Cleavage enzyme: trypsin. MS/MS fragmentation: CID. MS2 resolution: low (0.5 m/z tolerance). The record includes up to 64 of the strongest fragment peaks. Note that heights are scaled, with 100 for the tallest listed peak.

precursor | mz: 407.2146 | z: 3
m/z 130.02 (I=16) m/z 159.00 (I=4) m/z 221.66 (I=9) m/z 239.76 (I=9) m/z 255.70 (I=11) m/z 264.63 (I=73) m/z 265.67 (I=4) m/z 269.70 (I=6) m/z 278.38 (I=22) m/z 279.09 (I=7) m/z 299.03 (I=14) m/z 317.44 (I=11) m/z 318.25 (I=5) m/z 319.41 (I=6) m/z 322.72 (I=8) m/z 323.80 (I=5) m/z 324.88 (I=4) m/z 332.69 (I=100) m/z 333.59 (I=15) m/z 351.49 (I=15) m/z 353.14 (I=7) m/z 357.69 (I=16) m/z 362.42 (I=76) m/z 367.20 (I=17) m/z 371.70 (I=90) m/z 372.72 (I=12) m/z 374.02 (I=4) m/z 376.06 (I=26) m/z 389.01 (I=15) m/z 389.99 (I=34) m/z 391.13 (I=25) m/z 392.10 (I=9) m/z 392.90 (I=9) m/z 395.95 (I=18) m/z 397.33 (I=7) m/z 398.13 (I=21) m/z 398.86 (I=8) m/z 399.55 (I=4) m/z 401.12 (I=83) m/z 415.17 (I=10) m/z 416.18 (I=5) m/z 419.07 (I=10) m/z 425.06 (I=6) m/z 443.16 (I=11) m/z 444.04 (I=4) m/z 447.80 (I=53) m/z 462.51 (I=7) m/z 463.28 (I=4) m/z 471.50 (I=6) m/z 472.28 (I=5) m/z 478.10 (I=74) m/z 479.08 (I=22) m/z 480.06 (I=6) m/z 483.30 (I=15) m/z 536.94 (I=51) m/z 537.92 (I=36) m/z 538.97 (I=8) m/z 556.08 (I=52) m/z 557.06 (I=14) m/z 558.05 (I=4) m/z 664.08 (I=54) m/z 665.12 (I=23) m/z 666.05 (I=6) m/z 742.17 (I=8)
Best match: AHFSIWSLMK, probability 99%
Mods: none; Chemical formula: C58H86N14O13S; Theoretical neutral mass: 1218.6219 Da; Intensity explained: 50%; Measured neutral mass: 1218.622 Da; Residues whose order the peaks leave open: A1-S4
Assigned peaks:
ion	m/z
y5++	332.69
b6++	371.70
parent-H2O+++	401.12
y4	478.10
y5	664.08
b5	556.08
b9++	536.94
y5 M+1	665.12
y4 M+1	479.08
y1-NH3	130.02
y6++	389.01
b5 M+1	557.06
b4	443.16
b7++	415.17
y4++	239.76
b6	742.17
b8++	471.50
b4-H2O	425.06
b4 M+1	444.04
y3-NH3	374.02
Imm-W	159.00